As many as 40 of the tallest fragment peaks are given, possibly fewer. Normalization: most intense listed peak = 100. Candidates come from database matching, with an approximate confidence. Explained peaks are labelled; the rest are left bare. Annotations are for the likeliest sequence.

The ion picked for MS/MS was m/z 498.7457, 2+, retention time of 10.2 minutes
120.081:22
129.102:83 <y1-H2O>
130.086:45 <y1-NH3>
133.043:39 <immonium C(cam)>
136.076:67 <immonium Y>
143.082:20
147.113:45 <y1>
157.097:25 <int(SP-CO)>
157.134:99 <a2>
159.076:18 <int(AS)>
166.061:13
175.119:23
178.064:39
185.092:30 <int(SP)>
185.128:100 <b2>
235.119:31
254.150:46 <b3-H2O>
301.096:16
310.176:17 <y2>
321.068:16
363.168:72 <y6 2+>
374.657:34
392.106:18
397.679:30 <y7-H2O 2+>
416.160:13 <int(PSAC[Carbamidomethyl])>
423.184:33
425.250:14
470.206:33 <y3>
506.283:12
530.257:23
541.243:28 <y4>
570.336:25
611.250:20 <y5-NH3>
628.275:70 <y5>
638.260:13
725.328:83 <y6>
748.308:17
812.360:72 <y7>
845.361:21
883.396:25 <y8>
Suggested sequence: LASPSAC[Carbamidomethyl]YK
Certainty: almost certain
Next best: none close
Mods: carbamidomethylation on C7; Monoisotopic mass: 995.4746 Da; Protein: Inactive protein-arginine deiminase type-6 (PADI6, Q6TGC4); Protein positions: 504-512; Neutral mass: 995.477 Da; Peptide ends: one end was not made by the enzyme

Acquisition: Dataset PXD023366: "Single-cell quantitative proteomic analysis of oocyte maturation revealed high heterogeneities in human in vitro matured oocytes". The origin of the sample is Homo sapiens. Proteolysis: trypsin. MS/MS on Q Exactive HF, fragmentation by HCD.